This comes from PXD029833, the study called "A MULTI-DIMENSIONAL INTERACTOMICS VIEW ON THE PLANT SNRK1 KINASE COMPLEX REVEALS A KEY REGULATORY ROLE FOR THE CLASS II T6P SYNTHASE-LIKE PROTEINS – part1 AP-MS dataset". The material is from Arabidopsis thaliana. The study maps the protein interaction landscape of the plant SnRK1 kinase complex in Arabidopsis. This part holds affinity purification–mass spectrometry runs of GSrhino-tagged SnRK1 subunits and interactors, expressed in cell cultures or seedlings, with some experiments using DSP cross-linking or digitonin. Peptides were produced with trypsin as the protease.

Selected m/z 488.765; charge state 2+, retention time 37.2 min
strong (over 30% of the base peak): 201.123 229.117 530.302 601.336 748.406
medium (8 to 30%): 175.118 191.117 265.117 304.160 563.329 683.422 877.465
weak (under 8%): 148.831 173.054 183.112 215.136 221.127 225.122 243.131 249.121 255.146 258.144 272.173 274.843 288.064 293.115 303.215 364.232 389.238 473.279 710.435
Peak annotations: y1 175.118; y5 473.279; y6 530.302; y7 601.336; y8 748.406; b2 229.117; a2 201.123
Best match: VEFAGGGALR
Posterior probability: 99%
PTMs: none
Elemental formula: C43H69N13O13
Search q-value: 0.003
Termini: one end was not made by the enzyme
Order taken from the database: V1-E2, G6-L9